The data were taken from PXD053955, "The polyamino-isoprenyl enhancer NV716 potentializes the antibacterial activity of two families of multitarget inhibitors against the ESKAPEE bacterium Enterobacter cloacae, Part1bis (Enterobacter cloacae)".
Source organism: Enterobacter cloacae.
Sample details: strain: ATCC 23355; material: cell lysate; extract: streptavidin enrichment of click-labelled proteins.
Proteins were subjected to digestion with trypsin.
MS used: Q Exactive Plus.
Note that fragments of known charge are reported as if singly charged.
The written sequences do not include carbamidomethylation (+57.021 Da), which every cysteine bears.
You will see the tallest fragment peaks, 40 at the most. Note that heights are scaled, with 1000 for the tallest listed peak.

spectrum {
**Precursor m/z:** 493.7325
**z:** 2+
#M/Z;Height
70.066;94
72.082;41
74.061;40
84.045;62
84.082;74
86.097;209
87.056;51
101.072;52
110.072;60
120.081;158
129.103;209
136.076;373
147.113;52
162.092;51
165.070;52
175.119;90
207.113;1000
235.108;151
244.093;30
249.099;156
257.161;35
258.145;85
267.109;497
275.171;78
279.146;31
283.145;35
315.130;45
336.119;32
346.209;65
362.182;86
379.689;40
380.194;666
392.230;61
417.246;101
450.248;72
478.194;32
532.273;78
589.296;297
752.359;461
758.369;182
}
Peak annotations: 147.113 [y1 +K]; 275.171 [y2 +Q]; 346.209 [y3 +A]; 417.246 [y4 +A]; 532.273 [y5 +D]; 589.296 [y6 +G]; 752.359 [y7 +Y]; 235.108 [b2 +SF]; 129.103 [y1-H2O]; 257.161 [y2-H2O]; 258.145 [y2-NH3]; 207.113 [a2]; 244.093 [internal GDA]; 315.130 [internal GDAA]; 336.119 [internal YGD]; 84.045 [immonium Q-NH3]; 84.082 [immonium K-NH3]; 101.072 [immonium Q]; 120.081 [immonium F]; 136.076 [immonium Y]
Ranking:
1. SFYGDAAQK (confidence 99%)
Mass error: -0.1 ppm
Intensity explained: 57%
Bonds covered: 7 of 8
Residues the ladder does not order: S1-F2